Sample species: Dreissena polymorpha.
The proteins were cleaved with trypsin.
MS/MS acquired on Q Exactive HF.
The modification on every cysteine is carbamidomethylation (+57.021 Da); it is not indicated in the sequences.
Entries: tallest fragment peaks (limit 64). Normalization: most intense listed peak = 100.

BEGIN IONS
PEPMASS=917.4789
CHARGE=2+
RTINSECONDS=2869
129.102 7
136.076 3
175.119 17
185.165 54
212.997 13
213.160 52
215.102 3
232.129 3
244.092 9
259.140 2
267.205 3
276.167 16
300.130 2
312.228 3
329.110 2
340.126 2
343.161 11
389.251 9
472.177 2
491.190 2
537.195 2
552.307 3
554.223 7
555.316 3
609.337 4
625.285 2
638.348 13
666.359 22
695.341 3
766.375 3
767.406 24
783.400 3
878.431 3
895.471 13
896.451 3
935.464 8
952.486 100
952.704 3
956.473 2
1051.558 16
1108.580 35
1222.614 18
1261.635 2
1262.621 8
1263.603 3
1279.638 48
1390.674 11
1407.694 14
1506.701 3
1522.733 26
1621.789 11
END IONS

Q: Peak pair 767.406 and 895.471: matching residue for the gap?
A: The interval measures 128.065 and matches glutamine (Q), residue mass 128.059.

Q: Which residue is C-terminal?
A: R (arginine).

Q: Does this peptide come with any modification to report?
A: No modifications to list.

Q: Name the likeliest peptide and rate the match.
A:
1) VIVDQGNGVGQTGGYITR (confidence 0.99)

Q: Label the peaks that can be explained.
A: 136.076 imm. Y, 175.119 y1, 185.165 a2, 213.160 b2, 215.102 int VD, 244.092 int DQ, 259.140 y2-NH3, 276.167 y2, 300.130 int QGN, 312.228 b3, 343.161 int VDQ, 389.251 y3, 552.307 y4, 555.316 b5, 609.337 y5, 666.359 y6, 695.341 y14-H2O 2+, 766.375 b8-NH3, 767.406 y7, 783.400 b8, 878.431 y8-NH3, 895.471 y8, 935.464 y9-NH3, 952.486 y9, 1051.558 y10, 1108.580 y11, 1222.614 y12, 1261.635 y13-H2O, 1262.621 y13-NH3, 1279.638 y13, 1390.674 y14-NH3, 1407.694 y14, 1522.733 y15, 1621.789 y16

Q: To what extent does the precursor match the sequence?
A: From the calculated m/z, 917.4763, an error of +2.8 ppm follows.

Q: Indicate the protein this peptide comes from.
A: Synaptosomal-associated protein (DPMN_102075, A0A9D4LK13), residues 120 to 137.

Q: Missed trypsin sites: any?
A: None present.

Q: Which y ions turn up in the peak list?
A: y1, y2, y3, y4, y5, y6, y7, y8, y9, y10, y11, y12, y13, y14, y15 and y16.